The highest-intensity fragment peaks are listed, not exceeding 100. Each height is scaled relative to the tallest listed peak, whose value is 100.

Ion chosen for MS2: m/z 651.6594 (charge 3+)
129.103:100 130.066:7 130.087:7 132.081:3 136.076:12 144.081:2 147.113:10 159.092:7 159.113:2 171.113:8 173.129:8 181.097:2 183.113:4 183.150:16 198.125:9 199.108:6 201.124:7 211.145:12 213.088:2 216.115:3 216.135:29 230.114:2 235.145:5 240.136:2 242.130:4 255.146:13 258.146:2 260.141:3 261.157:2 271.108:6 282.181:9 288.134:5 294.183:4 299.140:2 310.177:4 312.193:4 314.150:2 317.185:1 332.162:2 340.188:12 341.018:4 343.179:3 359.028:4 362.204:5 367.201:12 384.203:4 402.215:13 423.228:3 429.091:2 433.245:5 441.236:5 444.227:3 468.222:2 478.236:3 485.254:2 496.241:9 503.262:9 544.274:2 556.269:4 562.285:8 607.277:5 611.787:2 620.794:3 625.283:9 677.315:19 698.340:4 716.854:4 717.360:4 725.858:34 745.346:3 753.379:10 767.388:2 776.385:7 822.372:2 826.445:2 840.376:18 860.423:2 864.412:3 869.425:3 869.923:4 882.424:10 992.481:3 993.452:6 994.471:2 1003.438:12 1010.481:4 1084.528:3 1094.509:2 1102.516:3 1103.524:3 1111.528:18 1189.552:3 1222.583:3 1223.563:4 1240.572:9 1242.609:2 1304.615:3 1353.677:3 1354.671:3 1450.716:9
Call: SKWTPLETQEKEEGYK (almost certain)
Mods: none
Chemical formula: C87H133N21O30
Precursor error: +1.9 ppm
Protein match: Polypeptide N-acetylgalactosaminyltransferase 6 (GALNT6, Q8NCL4)
Location: 123-138
Labelled peaks: y1-H2O (129.103) | y12++ (725.858) | b2 (216.135) | y9 (1111.528) | PL-CO internal (183.150) | b3 (402.215) | y3 (367.201) | PL internal (211.145) | PLE internal (340.188) | imm. Y (136.076) | y1 (147.113) | y6 (753.379) | y7 (882.424) | y4 (496.241) | y10 (1240.572) | y5 (625.283) | b2-H2O (198.125) | b4 (503.262) | y12 (1450.716) | y13++ (776.385) | imm. W (159.092) | y1-NH3 (130.087) | b2-NH3 (199.108) | y8-NH3 (993.452) | WT internal (288.134) | TPLE internal (441.236) | y5-H2O (607.277) | y12-H2O++ isotope (717.360) | y8 (1010.481) | y12-H2O++ (716.854) | y14++ isotope (869.923) | b3-H2O (384.203) | y2 (310.177) | PLETQE internal (698.340) | TPL internal (312.193) | TPL-H2O internal (294.183) | y9++ (556.269) | y4-H2O (478.236) | y10++ (620.794) | y7-H2O (864.412) | WT-CO internal (260.141) | y14++ (869.425) | b4-H2O (485.254) | EK-H2O internal (240.136) | y10-H2O++ (611.787) | y14-H2O++ (860.423) | y9-NH3 (1094.509) | EK internal (258.146) | TQ internal (230.114)

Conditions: The biological source of the sample is Homo sapiens. Digestion protease: trypsin. Fragmentation mode: HCD.